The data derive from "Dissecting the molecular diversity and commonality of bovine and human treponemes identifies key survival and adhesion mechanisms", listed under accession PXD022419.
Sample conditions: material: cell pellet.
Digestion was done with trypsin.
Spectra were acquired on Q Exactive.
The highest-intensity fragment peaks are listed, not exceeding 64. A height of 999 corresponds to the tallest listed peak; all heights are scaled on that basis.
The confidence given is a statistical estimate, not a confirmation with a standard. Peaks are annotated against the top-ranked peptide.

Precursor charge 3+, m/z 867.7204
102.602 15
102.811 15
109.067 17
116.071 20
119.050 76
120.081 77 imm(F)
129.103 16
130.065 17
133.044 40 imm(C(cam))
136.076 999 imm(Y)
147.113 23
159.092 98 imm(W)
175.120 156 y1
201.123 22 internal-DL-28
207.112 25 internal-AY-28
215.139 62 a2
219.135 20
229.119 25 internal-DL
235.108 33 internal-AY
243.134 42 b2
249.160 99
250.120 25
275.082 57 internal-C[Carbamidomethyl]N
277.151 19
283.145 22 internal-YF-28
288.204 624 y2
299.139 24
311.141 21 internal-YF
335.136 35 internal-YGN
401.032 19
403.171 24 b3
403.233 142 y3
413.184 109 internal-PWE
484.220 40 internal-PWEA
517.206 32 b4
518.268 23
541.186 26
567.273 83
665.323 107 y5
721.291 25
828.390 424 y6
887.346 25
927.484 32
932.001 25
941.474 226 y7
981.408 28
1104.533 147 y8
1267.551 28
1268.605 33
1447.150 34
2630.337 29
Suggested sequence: IEC[Carbamidomethyl]NPWEAYGNYYIYFDDLR (prob. 99%)
Mods: carbamidomethylation on C3 | Theoretical neutral mass: 2600.1318 Da | Precursor mass error: +2.9 ppm | Matched intensity: 82% | Bond coverage: 10 of 19 | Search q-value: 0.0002 | Protein: Flagellar filament outer layer protein FlaA (HMPREF9195_00015, A0AA87NS52) | Protein positions: 207-226 | Order taken from the database: I1-E2, P5-Y12, F16-D17